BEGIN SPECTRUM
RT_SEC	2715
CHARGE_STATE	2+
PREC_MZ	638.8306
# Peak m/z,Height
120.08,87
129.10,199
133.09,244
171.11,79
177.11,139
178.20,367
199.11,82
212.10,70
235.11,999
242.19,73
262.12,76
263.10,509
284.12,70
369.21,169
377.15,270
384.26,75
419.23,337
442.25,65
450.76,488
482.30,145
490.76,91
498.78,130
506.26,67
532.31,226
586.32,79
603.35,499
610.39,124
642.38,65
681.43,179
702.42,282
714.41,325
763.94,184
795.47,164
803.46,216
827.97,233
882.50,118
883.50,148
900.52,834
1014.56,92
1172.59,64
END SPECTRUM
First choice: DFNPTVALKANS
Estimated confidence: almost certain, 99%
Lower-ranked matches: none in contention
Monoisotopic mass: 1275.6459 Da; Precursor mass error: +0.6 ppm; Explained intensity: 71%; Cleavages seen: 7 of 11; Protein's organism: Physcomitrium patens; Stretches of unproven order: D1-F2, K9-S12
Marked peaks: 120.08 immonium F; 171.11 internal VA; 199.11 internal PT; 212.10 internal NP; 235.11 a2; 242.19 internal LK; 262.12 internal FN; 263.10 b2; 369.21 internal PTVA; 377.15 b3; 384.26 internal ALKA; 419.23 y4; 442.25 y9-17(2+); 450.76 y9(2+); 482.30 internal PTVAL; 498.78 y10-18(2+); 532.31 y5; 603.35 y6; 610.39 internal PTVALK; 702.42 y7; 803.46 y8; 882.50 y9-18; 883.50 y9-17; 900.52 y9; 1014.56 y10

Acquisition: The sample originates from Physcomitrium patens. Conditions of this sample: material: gametophore; extract: endogenous peptides. Peptides analyzed as is, no protease digest. The measurements used Q Exactive HF as the mass spectrometer and HCD for fragmentation.